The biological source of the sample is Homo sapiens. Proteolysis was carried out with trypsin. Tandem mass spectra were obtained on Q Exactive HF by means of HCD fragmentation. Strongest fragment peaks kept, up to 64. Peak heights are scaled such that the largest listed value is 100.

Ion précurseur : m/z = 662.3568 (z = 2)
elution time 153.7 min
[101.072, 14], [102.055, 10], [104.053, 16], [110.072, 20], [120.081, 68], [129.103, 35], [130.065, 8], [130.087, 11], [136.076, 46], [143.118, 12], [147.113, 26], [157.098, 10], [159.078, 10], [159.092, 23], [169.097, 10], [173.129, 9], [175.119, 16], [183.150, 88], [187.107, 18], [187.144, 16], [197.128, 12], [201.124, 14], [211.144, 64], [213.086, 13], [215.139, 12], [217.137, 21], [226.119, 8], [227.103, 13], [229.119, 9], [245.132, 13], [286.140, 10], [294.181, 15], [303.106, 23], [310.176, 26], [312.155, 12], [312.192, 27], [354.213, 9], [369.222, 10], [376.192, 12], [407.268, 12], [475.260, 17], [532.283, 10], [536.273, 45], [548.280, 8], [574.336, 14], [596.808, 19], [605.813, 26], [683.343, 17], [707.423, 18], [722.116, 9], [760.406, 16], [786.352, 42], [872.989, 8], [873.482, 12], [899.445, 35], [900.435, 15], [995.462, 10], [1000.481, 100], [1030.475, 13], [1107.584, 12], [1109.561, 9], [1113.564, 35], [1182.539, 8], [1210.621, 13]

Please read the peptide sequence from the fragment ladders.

The precursor ion (m/z 662.3568, charge 2+) has a neutral mass of 1322.699 Da.

y series | from C-terminus | start H2O + H+ (19.018):
y1 147.113: +128.095 = K
y2 310.176: +163.063 = Y
y4 536.273: +226.097 = possibly E + P (order not shown)
y5 683.343: +147.070 = F
y6 786.352: +103.009 = C
y7 899.445: +113.093 = L/I
y8 1000.481: +101.036 = T
y9 1113.564: +113.083 = L/I
y10 1210.621: +97.057 = P
Subtracting the last y ion from MH+: 113.09 = L/I

These steps get as far as LPLTLCF[gap 226.097]YK, leaving the gaps open. L = Leu or Ile.

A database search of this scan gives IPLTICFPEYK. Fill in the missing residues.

PE weighs 226.095, for the gap of 226.097.
Total: 1322.694 Da calculated, 1322.699 Da from the precursor.

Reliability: 99%
Peak assignments: y(1) +K = 147.113; y(2) +Y = 310.176; y(4) +PE = 536.273; y(5) +F = 683.343; y(6) +C = 786.352; y(7) +I = 899.445; y(8) +T = 1000.481; y(9) +L = 1113.564; y(10) +P = 1210.621; y(10)(2+) = 605.813; b(2) +IP = 211.144; y(1)-H2O = 129.103; y(1)-NH3 = 130.087; y(9)-H2O(2+) = 548.280; y(10)-H2O(2+) = 596.808; b(4)-H2O = 407.268; a(2) = 183.150; int. LT-CO = 187.144; int. LT-H2O = 197.128; int. LT = 215.139; int. PE = 227.103; int. PLT-H2O = 294.181; int. PLT = 312.192; imm(E) = 102.055; imm(F) = 120.081; imm(Y) = 136.076